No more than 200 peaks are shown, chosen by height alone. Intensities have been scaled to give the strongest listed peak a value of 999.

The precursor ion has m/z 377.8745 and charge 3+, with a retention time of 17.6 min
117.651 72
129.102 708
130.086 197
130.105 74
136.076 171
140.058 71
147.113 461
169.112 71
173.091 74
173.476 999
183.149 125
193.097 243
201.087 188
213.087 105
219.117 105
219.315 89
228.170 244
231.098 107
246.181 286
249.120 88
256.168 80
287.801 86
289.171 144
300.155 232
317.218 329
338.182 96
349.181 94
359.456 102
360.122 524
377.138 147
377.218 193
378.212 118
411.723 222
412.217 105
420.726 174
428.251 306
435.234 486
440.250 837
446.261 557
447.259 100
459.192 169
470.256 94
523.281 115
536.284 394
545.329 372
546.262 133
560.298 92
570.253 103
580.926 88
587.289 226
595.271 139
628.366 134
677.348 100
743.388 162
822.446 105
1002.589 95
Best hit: KVPDM(ox)VEAVK
How sure: 99%
Mods: oxidation on M5; Chemical formula: C49H86N12O16S; Monoisotopic mass: 1130.6005 Da; Precursor mass error: +1.0 ppm; Matched intensity: 47%; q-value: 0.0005; Protein match: alcohol dehydrogenase (SJAG_01414, B6K422)
Ions assigned: y1 at 147.113, y2 at 246.181, y3 at 317.218, y4 at 446.261, y5 at 545.329, b2 at 228.170, b4 at 440.250, b5 at 587.289, y1-18 at 129.102, y1-17 at 130.086, y4-18 at 428.251, y6-64 at 628.366, int(VEA) at 300.155, int(PDM(ox)) at 360.122, int(VPDM(ox)) at 459.192, y1-18 isotope at 130.105

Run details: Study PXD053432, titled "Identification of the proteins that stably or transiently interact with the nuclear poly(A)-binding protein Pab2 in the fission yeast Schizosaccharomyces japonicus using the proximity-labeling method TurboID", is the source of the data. Sample source (organism): Schizosaccharomyces japonicus. For digestion, trypsin was used. How were the spectra acquired? On Orbitrap Fusion, using HCD.